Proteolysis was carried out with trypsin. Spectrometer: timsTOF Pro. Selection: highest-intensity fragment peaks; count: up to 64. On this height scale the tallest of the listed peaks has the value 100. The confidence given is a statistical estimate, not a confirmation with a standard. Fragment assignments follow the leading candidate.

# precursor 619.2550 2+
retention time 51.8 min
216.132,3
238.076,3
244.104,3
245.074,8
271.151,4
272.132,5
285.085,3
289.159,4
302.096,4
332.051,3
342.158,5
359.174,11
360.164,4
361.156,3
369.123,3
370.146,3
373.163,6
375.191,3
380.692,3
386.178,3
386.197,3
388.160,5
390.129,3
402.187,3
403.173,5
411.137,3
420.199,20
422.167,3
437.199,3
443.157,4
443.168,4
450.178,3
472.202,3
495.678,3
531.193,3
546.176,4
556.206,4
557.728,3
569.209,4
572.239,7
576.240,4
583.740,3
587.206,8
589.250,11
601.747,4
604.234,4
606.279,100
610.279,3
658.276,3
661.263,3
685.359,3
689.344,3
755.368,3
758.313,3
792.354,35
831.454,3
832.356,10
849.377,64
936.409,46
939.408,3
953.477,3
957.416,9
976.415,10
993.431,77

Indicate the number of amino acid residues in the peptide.
Residues: 10.

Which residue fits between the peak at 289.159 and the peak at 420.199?
The residue matching the gap of 131.040 is methionine (M), residue mass 131.040.

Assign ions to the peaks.
289.159 -> y2 +NR, 420.199 -> y3 +M, 606.279 -> y4 +W, 792.354 -> y5 +W, 849.377 -> y6 +G, 936.409 -> y7 +S, 993.431 -> y8 +G, 245.074 -> b2 +DE, 302.096 -> b3 +G, 271.151 -> y2-H2O, 272.132 -> y2-NH3, 402.187 -> y3-H2O, 403.173 -> y3-NH3, 589.250 -> y4-NH3, 832.356 -> y6-NH3, 976.415 -> y8-NH3, 244.104 -> int. GW, 373.163 -> int. WW, 388.160 -> int. GSGW

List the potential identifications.
  DEGSGWWMNR - 99%